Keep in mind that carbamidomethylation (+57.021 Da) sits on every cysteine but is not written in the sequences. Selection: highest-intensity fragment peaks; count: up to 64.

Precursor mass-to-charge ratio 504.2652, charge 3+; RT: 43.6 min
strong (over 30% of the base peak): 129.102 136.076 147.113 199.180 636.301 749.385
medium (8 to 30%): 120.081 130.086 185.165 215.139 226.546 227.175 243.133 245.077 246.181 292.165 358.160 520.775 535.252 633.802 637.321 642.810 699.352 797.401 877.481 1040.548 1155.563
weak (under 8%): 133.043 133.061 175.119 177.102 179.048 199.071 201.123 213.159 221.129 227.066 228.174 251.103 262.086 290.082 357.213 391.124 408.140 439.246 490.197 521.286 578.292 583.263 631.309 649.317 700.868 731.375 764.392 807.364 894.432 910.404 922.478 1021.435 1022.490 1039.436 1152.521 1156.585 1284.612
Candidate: IIEDYKITCEVK
Reliability: 50%
Competing matches: ILEDYKITCEVK - 50%
The I/L forms fit the peaks equally well.
Labelled peaks, taking the likeliest candidate: y1-H2O = 129.10 | y1-NH3 = 130.09 | immonium C(cam) = 133.04 | immonium Y = 136.08 | y1 = 147.11 | a2 = 199.18 | int(IT) = 215.14 | int(ED-H2O) = 227.07 | b2 = 227.18 | int(IE) = 243.13 | int(ED) = 245.08 | y2 = 246.18 | int(TC) = 262.09 | int(CE) = 290.08 | int(YK) = 292.17 | y3-H2O = 357.21 | int(IED) = 358.16 | int(EDY) = 408.14 | y7 2+ = 439.25 | int(TCEV) = 490.20 | y8 2+ = 520.78 | y4 = 535.25 | y9 2+ = 578.29 | y10-H2O 2+ = 633.80 | y5 = 636.30 | y10 2+ = 642.81 | y11 2+ = 699.35 | y6-H2O = 731.38 | y6 = 749.39 | y7 = 877.48 | y8 = 1040.55 | y9 = 1155.56 | y10 = 1284.61

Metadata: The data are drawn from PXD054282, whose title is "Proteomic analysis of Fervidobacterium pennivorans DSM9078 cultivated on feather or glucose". Organism of origin: Fervidobacterium pennivorans DSM 9078. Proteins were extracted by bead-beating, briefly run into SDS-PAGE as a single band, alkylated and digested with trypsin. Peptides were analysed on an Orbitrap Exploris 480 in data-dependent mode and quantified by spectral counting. The enzyme used for digestion was trypsin. The instrument in this experiment was Orbitrap Exploris 480.